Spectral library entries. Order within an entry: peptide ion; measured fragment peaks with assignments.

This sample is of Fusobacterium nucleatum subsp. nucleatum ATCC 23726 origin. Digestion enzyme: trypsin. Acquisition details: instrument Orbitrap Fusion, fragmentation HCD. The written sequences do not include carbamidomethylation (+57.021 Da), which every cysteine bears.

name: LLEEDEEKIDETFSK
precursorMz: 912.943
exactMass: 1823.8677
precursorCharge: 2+
mass_to_charge: [147.113, 149.169, 149.176, 175.119, 199.181, 215.139, 216.135, 227.176, 231.098, 234.145, 240.135, 241.082, 243.135, 245.077, 249.160, 259.093, 277.155, 328.115, 356.110, 356.219, 358.162, 359.241, 372.178, 374.120, 374.241, 377.147, 381.215, 482.262, 485.153, 487.205, 503.164, 587.305, 593.295, 600.290, 611.305, 614.333, 636.337, 670.817, 726.333, 735.338, 761.433, 790.854, 799.860, 821.406, 839.417, 855.376, 856.399, 859.371, 859.971, 873.388, 967.512, 986.469, 988.415, 995.507, 1046.564, 1096.555, 1099.557, 1207.584, 1225.599, 1226.638, 1340.626, 1469.669, 1580.697, 1598.710]
h: [261, 61, 66, 95, 999, 104, 114, 548, 66, 545, 77, 154, 205, 188, 96, 128, 75, 84, 206, 123, 67, 60, 74, 218, 71, 77, 244, 266, 94, 75, 95, 63, 72, 65, 244, 74, 95, 64, 500, 70, 381, 121, 158, 62, 338, 72, 118, 73, 64, 67, 258, 65, 85, 74, 67, 190, 63, 62, 140, 119, 184, 145, 69, 145]
ion: ["y1", null, null, null, "a2", "int LE-CO", "y2-H2O", "b2", "int ET", "y2", null, "int EE-H2O", "int LE", "int ED", null, "int EE", null, null, "int EED-H2O", "b3", "int IDE", null, "int LEE", "int EED", null, null, "y3", "y4", null, "int LEED", "int EEDE", null, "y5-H2O", "b5", "y5", null, null, "y11++", "y6", "y12++", null, "y13-H2O++", "y13++", "y7-H2O", "y7", null, "y14++", null, null, null, "y8", "b8", null, null, null, "y9", "b9", "y10-H2O", "y10", null, "y11", "y12", "y13-H2O", "y13"]
Probability correct: 99%

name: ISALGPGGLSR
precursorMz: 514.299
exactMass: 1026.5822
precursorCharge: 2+
mass_to_charge: [120.081, 127.087, 129.102, 131.082, 136.076, 143.118, 147.113, 155.082, 155.118, 157.134, 158.093, 159.077, 171.113, 173.129, 175.119, 183.113, 185.129, 187.108, 195.077, 200.140, 201.124, 209.129, 212.103, 227.139, 228.135, 240.135, 245.125, 254.150, 258.145, 262.152, 266.150, 272.161, 293.670, 297.193, 311.172, 322.180, 325.188, 329.183, 331.198, 354.214, 357.250, 382.209, 383.715, 388.231, 418.230, 432.257, 485.299, 489.279, 501.315, 526.300, 568.321, 569.305, 586.332, 608.317, 625.343, 626.328, 643.353, 709.351, 711.452, 726.378, 756.438, 827.475, 896.496, 914.507]
h: [17, 27, 26, 22, 20, 22, 18, 27, 22, 85, 19, 41, 24, 127, 105, 378, 38, 21, 89, 59, 167, 35, 46, 26, 22, 25, 19, 467, 24, 27, 18, 127, 174, 44, 52, 44, 29, 55, 27, 39, 28, 36, 21, 26, 16, 41, 47, 135, 21, 18, 19, 44, 501, 23, 43, 99, 999, 25, 26, 20, 286, 248, 28, 331]
ion: [null, "int GP-CO", null, "int SA-CO", null, "int LG-CO", null, "int GP", null, "int AL-CO", "y1-NH3", "int SA", "int LG", "a2", "y1", "b2-H2O", "int AL", null, null, null, "b2", null, "int GPG", null, "int GGL", "int GLS-H2O", "y2-NH3", "b3-H2O", "int GLS", "y2", null, "b3", "y6++", null, null, "y7++", "int LGPG", "int SALG", null, null, null, null, null, null, null, "y4", null, "y5", null, null, "y6-H2O", "y6-NH3", "y6", null, "y7-H2O", "y7-NH3", "y7", null, null, null, "y8", "y9", "y10-H2O", "y10"]
Probability correct: 99%